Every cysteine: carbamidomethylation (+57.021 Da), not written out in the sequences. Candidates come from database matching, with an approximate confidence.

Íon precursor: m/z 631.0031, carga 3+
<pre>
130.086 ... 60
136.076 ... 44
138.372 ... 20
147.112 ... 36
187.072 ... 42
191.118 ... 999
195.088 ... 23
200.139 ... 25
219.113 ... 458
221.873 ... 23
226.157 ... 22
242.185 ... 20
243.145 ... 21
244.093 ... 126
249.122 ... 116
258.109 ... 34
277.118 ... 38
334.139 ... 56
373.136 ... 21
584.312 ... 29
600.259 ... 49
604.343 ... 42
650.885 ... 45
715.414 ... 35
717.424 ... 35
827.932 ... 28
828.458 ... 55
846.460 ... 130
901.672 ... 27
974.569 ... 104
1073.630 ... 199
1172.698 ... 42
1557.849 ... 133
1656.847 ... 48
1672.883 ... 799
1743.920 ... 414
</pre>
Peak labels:
130.086 y(1)-17
147.112 y(1)
187.072 int AD
191.118 a(2)
219.113 b(2)
243.145 int NK
244.093 int ADG
258.109 int EQ
334.139 b(3)
373.136 int DGAE
604.343 y(5)
650.885 y(11)(2+)
715.414 y(12)(2+)
717.424 y(6)
827.932 y(15)-18(2+)
828.458 y(7)-18
846.460 y(7)
974.569 y(8)
1073.630 y(9)
1172.698 y(10)
1557.849 y(14)
1672.883 y(15)
1743.920 y(16)
Top candidate: FADGAEQVVKELSQNKK [99%]
Molecular formula: C82H135N23O28
Monoisotopic mass: 1889.9847 Da
Explained intensity: 89%
Bond coverage: 12 of 16
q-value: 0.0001
Protein match: Phosphatase of the haloacid dehalogenase (HAD)-like hydrolase family (NVIE_012520, A0A060HJP6)
Protein positions: 101-117
Protein's organism: Nitrososphaera viennensis
Observed mass: 1889.987 Da
Residues whose order the peaks leave open: G4-A5, S13-K16

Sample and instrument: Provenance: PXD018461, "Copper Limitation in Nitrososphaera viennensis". Sample from Nitrososphaera viennensis EN76. Experimental condition: strain: EN76; material: cells; treatment: copper limitation (TETA chelator); time: 13 days; extract: TRIzol protein extract. Proteins were subjected to digestion with trypsin. The mass spectrometer was Q Exactive Plus. Multiply charged fragments may be listed at their singly charged m/z, since the data were charge-deconvoluted.